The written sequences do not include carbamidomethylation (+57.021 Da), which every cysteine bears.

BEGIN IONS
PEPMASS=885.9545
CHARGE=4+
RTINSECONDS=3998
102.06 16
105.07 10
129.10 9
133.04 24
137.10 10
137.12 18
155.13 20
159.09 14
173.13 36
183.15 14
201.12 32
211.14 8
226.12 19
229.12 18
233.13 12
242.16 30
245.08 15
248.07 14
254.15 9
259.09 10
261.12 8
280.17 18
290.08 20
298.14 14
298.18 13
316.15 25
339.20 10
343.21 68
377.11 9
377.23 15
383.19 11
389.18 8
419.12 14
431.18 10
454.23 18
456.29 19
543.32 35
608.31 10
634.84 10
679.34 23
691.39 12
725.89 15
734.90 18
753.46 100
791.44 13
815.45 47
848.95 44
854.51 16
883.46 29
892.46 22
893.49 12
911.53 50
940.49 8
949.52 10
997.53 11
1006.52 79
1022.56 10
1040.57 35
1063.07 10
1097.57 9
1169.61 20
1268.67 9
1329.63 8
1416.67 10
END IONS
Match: SR[+10.0083]EPQAK[+8.0142]PQLDLSIDSLDLSCEEGTPLSITSK[+8.0142]
Probability correct: 99%
Theoretical neutral mass: 3539.7875 Da; Error: +0.4 ppm; Share of listed intensity explained: 90%; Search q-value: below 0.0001; Species: Homo sapiens; Order taken from the database: S1-R2, P4-Q5, P8-Q9, L10-D11, L17-D18, S20-C21, P26-L27
Fragment ions: y7 = 753.46, b18^2 = 1006.52, y3 = 343.21, y9 = 911.53, b7 = 815.45, b15^2 = 848.95, int LS-CO = 173.13, b9 = 1040.57, y5 = 543.32, int LS = 201.12, y2 = 242.16, b16-H2O^2 = 883.46, int DLS = 316.15, imm. C(cam) = 133.04, b6 = 679.34, b16^2 = 892.46, int CE = 290.08, y1 = 155.13, y11 = 1169.61, int PQ = 226.12, y4 = 456.29, y1-H2O = 137.12, int PQLD = 454.23, int PLS-H2O = 280.17, int LD = 229.12, b13^2 = 734.90, imm. E = 102.06, y8 = 854.51, b13-H2O^2 = 725.89, y7^2 = 377.23, int PL-CO = 183.15, int DLS-H2O = 298.14, int CEE = 419.12, int SC = 248.07, int PLS = 298.18, b14^2 = 791.44, b12^2 = 691.39, b3 = 383.19, b11^2 = 634.84, int EE = 259.09, y13 = 1416.67, int DSLD = 431.18, int PQL = 339.20, b5 = 608.31, b9-H2O = 1022.56, b19^2 = 1063.07, b11 = 1268.67, int SCE = 377.11, b2 = 254.15, b20-H2O^2 = 1097.57, b17-NH3^2 = 940.49, int PL = 211.14

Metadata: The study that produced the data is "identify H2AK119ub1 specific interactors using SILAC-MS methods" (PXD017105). The biological material was derived from Homo sapiens. Recorded for this sample: strain: HEK293T; material: nuclear extract pull-down; extract: mononucleosome pull-down, in-gel digest; bait: H2AK119ub1 mononucleosome and unmodified H2A mononucleosome mixed. The proteins had been digested by trypsin. Spectra were acquired by HCD fragmentation; the instrument was Q Exactive.